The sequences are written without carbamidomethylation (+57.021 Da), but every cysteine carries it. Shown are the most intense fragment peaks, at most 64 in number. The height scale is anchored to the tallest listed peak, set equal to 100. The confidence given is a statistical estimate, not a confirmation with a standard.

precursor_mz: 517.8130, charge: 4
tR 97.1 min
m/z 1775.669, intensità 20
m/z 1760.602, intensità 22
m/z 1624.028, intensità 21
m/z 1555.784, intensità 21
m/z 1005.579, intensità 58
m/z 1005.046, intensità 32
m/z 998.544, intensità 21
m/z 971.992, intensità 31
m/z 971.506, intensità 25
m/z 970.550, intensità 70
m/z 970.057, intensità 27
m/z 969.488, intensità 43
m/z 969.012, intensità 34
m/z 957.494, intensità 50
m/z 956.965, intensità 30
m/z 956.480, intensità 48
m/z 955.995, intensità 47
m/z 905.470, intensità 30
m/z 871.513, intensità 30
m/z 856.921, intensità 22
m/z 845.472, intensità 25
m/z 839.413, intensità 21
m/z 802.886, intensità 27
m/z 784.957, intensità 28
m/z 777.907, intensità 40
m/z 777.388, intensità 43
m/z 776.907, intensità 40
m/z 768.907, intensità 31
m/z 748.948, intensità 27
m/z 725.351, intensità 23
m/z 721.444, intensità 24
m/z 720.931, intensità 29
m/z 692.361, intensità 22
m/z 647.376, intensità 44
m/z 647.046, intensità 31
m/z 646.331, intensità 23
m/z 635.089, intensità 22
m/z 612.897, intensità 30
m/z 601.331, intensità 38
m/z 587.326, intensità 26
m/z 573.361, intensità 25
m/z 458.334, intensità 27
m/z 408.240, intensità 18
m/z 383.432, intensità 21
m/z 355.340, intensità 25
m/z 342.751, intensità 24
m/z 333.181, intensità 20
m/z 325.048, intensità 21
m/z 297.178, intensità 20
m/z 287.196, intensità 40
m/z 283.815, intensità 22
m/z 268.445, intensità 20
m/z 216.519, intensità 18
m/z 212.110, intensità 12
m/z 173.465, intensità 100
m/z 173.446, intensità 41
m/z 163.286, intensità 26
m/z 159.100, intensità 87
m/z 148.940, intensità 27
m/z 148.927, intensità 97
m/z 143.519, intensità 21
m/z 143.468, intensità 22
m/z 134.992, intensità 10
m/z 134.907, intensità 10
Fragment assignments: [(287.196, "z2"), (612.897, "z11++"), (748.948, "z15++"), (458.334, "c4"), (573.361, "c5"), (845.472, "c9"), (720.931, "c15++"), (784.957, "c16++"), (647.046, "c19+++"), (647.376, "c19+++ isotope")]
Assignment: ILTIDGGGTRGVVALQTLRK
P(correct): 90%
Modified residues: none; Molecular formula: C90H162N28O27; Calculated mass: 2067.2164 Da; Protein: Calcium-independent phospholipase A2-gamma (Pnpla8, Q8K1N1); Location: 438-457; Neutral mass: 2067.223 Da

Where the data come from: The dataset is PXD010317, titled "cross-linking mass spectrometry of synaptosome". Material from Mus musculus was analysed. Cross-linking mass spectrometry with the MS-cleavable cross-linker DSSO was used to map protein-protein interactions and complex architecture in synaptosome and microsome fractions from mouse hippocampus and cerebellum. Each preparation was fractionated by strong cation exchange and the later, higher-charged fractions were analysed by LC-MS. Recorded for this sample: run type: fraction series; strain: C57BL/6; material: cerebellum; extract: synaptosome fraction; treatment: DSSO cross-linking; fraction: SCX fraction 18. Proteolysis was carried out with trypsin. For these measurements the instrument was LTQ Orbitrap Elite and fragmentation was done by ETD.